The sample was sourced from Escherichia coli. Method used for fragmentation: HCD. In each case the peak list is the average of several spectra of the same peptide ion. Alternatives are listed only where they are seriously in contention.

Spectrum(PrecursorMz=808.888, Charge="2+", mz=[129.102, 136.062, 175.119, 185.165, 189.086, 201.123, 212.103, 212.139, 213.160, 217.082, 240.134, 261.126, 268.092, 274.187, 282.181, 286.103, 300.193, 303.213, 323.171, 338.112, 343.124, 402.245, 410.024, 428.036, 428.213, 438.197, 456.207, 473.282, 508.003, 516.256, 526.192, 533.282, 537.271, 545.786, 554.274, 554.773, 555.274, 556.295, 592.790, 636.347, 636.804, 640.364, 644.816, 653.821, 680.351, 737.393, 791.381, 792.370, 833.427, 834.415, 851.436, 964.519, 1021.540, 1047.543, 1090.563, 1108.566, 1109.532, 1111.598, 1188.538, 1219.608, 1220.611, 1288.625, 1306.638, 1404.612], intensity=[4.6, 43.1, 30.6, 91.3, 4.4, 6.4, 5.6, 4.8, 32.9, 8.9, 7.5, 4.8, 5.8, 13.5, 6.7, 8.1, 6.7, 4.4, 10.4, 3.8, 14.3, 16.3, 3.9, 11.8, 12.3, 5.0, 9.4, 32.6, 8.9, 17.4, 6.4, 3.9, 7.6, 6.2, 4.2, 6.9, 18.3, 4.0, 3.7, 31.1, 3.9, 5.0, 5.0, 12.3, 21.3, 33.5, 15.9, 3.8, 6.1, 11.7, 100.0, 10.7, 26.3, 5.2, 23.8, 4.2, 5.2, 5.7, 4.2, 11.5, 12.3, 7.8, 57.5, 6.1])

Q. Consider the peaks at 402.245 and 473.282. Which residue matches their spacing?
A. With a residue mass of 71.037, alanine (A) matches the gap of 71.037.

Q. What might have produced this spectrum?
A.
1. VISES(+79.97)GINTYAQVR, probability 0.99

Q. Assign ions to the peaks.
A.
* 175.119 = y1
* 185.165 = a2
* 189.086 = SE-CO internal
* 201.123 = IS internal
* 213.160 = b2
* 217.082 = SE internal
* 274.187 = y2
* 282.181 = b3-H2O
* 300.193 = b3
* 338.112 = S(+79.97)GI internal
* 402.245 = y3
* 473.282 = y4
* 545.786 = y10-H3PO4^2
* 555.274 = b6-H3PO4
* 636.347 = y5
* 653.821 = y12-H3PO4^2
* 737.393 = y6
* 833.427 = y7-H2O
* 834.415 = y7-NH3
* 851.436 = y7
* 964.519 = y8
* 1021.540 = y9
* 1090.563 = y10-H3PO4
* 1188.538 = y10
* 1219.608 = y11-H3PO4
* 1220.611 = y11-H3PO4 isotope
* 1306.638 = y12-H3PO4
* 1404.612 = y12

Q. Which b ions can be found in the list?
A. b2 and b3.

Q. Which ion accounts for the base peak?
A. m/z 851.436 corresponds to y7, i.e. the last 7 residues (NTYAQVR), charge 1+.

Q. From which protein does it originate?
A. Tryptophan biosynthesis protein TrpCF (trpC, P00909), residues 212 to 225.

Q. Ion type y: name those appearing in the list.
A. y1, y2, y3, y4, y5, y6, y7, y8, y9, y10 and y12.